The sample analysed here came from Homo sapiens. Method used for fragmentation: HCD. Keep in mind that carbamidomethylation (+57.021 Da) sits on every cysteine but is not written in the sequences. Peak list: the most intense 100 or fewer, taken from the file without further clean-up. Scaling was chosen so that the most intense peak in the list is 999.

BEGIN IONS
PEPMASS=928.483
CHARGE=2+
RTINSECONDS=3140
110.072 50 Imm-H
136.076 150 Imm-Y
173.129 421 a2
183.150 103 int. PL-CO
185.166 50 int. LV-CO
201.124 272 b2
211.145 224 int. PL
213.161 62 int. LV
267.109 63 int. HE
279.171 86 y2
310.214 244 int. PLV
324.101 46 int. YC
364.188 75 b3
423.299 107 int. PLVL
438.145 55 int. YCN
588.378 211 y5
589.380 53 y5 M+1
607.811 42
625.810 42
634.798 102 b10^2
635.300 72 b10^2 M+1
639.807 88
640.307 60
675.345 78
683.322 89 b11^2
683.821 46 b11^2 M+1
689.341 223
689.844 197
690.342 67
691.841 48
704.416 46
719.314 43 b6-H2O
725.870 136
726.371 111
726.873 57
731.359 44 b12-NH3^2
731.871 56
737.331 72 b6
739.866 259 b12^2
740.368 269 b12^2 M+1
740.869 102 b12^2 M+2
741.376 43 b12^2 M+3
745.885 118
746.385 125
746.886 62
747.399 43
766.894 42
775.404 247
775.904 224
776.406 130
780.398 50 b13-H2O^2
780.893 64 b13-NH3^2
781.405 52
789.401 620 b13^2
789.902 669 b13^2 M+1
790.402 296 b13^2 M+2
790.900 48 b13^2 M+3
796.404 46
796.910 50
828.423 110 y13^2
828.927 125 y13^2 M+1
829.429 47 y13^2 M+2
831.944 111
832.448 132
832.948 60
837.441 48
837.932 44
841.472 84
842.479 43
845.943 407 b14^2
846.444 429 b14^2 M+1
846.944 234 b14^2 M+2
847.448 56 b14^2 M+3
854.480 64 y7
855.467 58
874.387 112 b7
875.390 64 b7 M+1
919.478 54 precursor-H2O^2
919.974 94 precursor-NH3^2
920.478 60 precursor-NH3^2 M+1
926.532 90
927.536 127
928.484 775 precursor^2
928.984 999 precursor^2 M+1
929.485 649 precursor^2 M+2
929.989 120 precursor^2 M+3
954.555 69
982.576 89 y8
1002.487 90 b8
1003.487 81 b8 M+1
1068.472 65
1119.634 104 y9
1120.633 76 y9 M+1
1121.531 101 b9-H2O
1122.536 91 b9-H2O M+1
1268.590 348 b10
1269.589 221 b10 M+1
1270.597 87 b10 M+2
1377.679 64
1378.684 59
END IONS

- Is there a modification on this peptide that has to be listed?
  No, nothing to report.

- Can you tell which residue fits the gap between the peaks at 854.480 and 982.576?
  Spacing 128.096 -> lysine (K), residue mass 128.095.

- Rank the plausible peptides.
    TVYCNVHKHEPLVLF (confidence 0.99)

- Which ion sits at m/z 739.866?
  The peak at m/z 739.866 comes from b12^2, that is, the first 12 residues (TVYCNVHKHEPL), charge 2+.

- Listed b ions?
  b2, b3, b6, b7, b8, b10, b11, b12, b13 and b14.

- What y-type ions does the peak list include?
  y2, y5, y7, y8, y9 and y13.

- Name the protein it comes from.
  Transcription intermediary factor 1-beta (TRIM28, Q13263), residues 206 to 220.